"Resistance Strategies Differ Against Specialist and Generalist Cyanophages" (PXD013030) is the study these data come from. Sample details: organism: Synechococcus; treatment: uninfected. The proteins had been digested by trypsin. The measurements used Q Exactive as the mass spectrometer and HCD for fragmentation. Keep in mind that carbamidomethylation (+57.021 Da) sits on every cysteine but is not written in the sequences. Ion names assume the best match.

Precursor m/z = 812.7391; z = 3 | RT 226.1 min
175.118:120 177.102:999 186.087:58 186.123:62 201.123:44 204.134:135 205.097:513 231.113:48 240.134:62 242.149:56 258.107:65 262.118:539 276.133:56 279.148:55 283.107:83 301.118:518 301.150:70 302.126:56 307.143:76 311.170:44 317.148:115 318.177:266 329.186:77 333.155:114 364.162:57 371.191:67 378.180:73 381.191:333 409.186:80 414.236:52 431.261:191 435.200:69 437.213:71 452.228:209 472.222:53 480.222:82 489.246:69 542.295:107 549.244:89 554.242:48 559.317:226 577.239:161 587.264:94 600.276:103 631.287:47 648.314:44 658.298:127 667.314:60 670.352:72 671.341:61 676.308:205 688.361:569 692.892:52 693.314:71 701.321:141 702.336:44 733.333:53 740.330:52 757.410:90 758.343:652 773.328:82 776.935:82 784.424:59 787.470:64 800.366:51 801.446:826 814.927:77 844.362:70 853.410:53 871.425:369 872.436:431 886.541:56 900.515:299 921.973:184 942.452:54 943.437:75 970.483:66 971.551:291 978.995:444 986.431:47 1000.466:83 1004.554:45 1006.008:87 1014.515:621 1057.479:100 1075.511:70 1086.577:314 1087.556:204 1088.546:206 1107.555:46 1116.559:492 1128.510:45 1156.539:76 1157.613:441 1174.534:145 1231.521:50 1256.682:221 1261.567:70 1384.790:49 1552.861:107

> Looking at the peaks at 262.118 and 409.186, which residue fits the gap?
For a gap of 147.068, the match is phenylalanine (F), with residue mass 147.068.

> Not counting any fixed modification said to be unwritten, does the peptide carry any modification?
Modifications to report: none.

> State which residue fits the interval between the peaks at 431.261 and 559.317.
A residue mass of 128.059, that of glutamine (Q), matches the observed gap of 128.056.

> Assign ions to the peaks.
204.134 y2
318.177 y3
431.261 y4
559.317 y5
688.361 y6
801.446 y7
900.515 y8
971.551 y9
1086.577 y10
1157.613 y11
1256.682 y12
692.892 y13 2+
757.410 y14 2+
814.927 y15 2+
872.436 y16 2+
921.973 y17 2+
978.995 y18 2+
1014.515 y19 2+
1116.559 y21 2+
205.097 b2
262.118 b3
409.186 b4
480.222 b5
733.333 b14 2+
186.123 y2-H2O
301.150 y3-NH3
414.236 y4-NH3
542.295 y5-NH3
670.352 y6-H2O
671.341 y6-NH3
784.424 y7-NH3
970.483 y18-NH3 2+
1006.008 y19-NH3 2+
1107.555 y21-H2O 2+
577.239 b6-NH3
676.308 b7-NH3
177.102 a2
381.191 a4
452.228 a5
186.087 int(AN)
242.149 int(QL)
258.107 int(EQ)
276.133 int(GFA)
333.155 int(FAN)
371.191 int(IEQ)

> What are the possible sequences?
GFGFANVDDEKVADAVIEQLNGK
P(correct): 0.99

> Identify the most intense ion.
The ion at m/z 177.102 is a2, corresponding to the first 2 residues (GF), charge 1+, minus CO.

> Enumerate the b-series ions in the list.
b2, b3, b4, b5 and b14.

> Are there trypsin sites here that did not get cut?
Yes, 1: after K11.

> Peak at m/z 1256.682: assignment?
The peak at m/z 1256.682 is assigned to y12, which represents the last 12 residues (VADAVIEQLNGK), charge 1+.